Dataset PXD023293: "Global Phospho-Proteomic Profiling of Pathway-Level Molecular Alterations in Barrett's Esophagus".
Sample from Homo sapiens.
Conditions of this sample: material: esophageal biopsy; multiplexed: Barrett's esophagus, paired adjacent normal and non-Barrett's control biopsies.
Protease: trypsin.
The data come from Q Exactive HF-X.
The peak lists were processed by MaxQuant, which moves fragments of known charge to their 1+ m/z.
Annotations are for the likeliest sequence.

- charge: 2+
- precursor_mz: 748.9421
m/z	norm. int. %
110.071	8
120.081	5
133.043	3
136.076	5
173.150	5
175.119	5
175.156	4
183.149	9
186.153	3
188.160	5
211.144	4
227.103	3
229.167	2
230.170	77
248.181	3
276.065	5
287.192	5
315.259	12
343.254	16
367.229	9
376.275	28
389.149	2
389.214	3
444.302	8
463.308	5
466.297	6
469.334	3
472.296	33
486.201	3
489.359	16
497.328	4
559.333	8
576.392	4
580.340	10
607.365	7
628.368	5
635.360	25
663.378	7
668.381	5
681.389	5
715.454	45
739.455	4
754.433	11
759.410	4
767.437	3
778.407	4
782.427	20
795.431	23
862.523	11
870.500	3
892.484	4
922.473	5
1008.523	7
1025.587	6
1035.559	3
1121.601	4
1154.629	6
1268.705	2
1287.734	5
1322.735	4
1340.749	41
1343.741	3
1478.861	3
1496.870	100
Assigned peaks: imm. F = 120.081, imm. Y = 136.076, tag ion = 230.170, a1 = 315.259, b1 = 343.254, y1 = 376.275, a2 = 444.302, b2 = 472.296, y2 = 489.359, a3 = 607.365, b3 = 635.360, y4 = 715.454, a4 = 754.433, b4 = 782.427, y5 = 862.523, b6 = 1008.523, y6 = 1025.587, b7 = 1121.601, y7 = 1154.629, p = 1496.870
Candidate: [TMT6plex]-LEYFPELK[TMT6plex] (confidence 99%)
Molecular formula: C67[13C]8H115N11[15N]2O18; Monoisotopic mass: 1495.8692 Da; Mass error: +0.3 ppm; Matched intensity: 64%; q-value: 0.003; Observed mass: 1495.870 Da; Specificity: one end was not made by the enzyme; Residues the ladder does not order: P5-E6